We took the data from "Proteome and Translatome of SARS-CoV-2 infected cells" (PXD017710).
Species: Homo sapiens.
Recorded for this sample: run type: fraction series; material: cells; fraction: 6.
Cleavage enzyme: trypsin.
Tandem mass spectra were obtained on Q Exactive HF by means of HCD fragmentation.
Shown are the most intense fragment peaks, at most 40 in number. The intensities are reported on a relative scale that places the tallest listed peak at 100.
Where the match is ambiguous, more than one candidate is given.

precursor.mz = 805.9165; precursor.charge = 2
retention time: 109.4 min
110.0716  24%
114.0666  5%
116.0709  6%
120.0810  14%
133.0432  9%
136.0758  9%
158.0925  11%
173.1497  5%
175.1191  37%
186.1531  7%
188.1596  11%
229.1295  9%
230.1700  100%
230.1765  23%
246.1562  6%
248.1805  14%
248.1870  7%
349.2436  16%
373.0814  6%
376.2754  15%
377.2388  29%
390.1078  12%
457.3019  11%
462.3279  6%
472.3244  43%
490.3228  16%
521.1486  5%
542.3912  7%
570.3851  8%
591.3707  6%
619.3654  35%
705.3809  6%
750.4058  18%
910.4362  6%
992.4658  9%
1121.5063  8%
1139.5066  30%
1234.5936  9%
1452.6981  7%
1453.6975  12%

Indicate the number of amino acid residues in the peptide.
Number of residues: 11.

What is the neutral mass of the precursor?
(m/z − 1.00728) × 2 = 1609.818 Da.

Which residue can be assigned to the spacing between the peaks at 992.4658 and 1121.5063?
The gap amounts to 129.0405; the matching residue is glutamate (E) at residue mass 129.0426.

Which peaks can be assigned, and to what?
| m/z | ion |
|---|---|
| 175.1191 | y1 +R |
| 246.1562 | y2 +A |
| 472.3244 | y4 +LL |
| 992.4658 | y8 |
| 1121.5063 | y9 +E |
| 1234.5936 | y10 +L |
| 377.2388 | b1 +[+229.1629]-F |
| 490.3228 | b2 +L |
| 619.3654 | b3 +E |
| 750.4058 | b4 +M |
| 910.4362 | b5 +C[+57.0215] |
| 1139.5066 | b7 +ND |
| 158.0925 | y1-NH3 |
| 229.1295 | y2-NH3 |
| 349.2436 | a1 |
| 462.3279 | a2 |
| 591.3707 | a3 |
| 390.1078 | int(C[+57.0215]ND) |
| 521.1486 | int(MC[+57.0215]ND) |
| 120.0810 | imm. F |
| 133.0432 | imm. C(cam) |
| 230.1700 | tag ion |

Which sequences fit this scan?
[+229.1629]-FLEMC[+57.0215]NDLLAR [confident]

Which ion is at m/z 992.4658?
Peak at m/z 992.4658, assigned y8: the last 8 residues (MCNDLLAR), charge 1+.

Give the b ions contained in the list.
b1, b2, b3, b4, b5 and b7.